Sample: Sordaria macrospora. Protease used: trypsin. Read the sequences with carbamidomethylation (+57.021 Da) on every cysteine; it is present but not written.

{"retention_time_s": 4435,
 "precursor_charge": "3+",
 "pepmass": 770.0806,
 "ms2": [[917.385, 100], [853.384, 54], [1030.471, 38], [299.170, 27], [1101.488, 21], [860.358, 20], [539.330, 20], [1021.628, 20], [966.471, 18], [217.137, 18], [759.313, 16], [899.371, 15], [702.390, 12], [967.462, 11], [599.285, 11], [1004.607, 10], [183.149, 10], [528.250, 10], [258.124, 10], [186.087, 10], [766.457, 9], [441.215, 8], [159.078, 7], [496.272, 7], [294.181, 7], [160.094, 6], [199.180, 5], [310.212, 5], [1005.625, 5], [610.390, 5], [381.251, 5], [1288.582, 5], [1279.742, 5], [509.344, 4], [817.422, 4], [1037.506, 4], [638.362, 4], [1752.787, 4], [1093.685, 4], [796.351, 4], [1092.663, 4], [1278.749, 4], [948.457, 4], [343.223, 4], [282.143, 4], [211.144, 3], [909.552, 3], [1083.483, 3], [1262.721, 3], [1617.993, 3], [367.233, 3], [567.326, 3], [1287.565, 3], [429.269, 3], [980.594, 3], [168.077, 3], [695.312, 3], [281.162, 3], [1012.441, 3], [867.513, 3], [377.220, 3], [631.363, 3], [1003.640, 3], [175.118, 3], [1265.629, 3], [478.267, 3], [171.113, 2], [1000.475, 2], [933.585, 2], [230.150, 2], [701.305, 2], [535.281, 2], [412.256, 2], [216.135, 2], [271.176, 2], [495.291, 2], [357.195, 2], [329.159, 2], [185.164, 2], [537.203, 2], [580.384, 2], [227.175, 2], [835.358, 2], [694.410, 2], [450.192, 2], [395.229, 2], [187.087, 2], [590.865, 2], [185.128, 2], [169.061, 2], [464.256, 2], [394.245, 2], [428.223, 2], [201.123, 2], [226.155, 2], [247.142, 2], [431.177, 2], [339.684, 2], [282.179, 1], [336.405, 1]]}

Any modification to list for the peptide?
Yes - oxidation on M19.

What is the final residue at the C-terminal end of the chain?
Residue: lysine (K).

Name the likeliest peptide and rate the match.
1. QGIITKPIVAWAIGTCASM[Oxidation]FK (99%)

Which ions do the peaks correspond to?
294.18 = y2; 441.22 = y3; 528.25 = y4; 599.29 = y5; 759.31 = y6; 860.36 = y7; 917.39 = y8; 1030.47 = y9; 1101.49 = y10; 1287.57 = y11; 186.09 = b2; 299.17 = b3; 412.26 = b4; 1021.63 = b10; 1278.75 = b12; 377.22 = y3-CH4SO; 695.31 = y6-CH4SO; 853.38 = y8-CH4SO; 899.37 = y8-H2O; 450.19 = y8-H2O++; 966.47 = y9-CH4SO; 1012.44 = y9-H2O; 1037.51 = y10-CH4SO; 1083.48 = y10-H2O; 168.08 = b2-H2O; 169.06 = b2-NH3; 281.16 = b3-H2O; 282.14 = b3-NH3; 394.25 = b4-H2O; 395.23 = b4-NH3; 495.29 = b5-H2O; 496.27 = b5-NH3; 933.59 = b9-NH3; 1003.64 = b10-H2O; 1004.61 = b10-NH3; 631.36 = b12-NH3++; 766.46 = b15-H2O++; 271.18 = a3; 159.08 = internal-GT; 171.11 = internal-GI; 183.15 = internal-PI-CO; 185.13 = internal-AI; 199.18 = internal-II-CO; 211.14 = internal-PI; 226.16 = internal-KP; 227.18 = internal-II; 230.15 = internal-TK; 258.12 = internal-AW; 310.21 = internal-PIV; 329.16 = internal-AWA; 381.25 = internal-PIVA; 567.33 = internal-PIVAW; 638.36 = internal-PIVAWA; 1279.74 = b12 M+1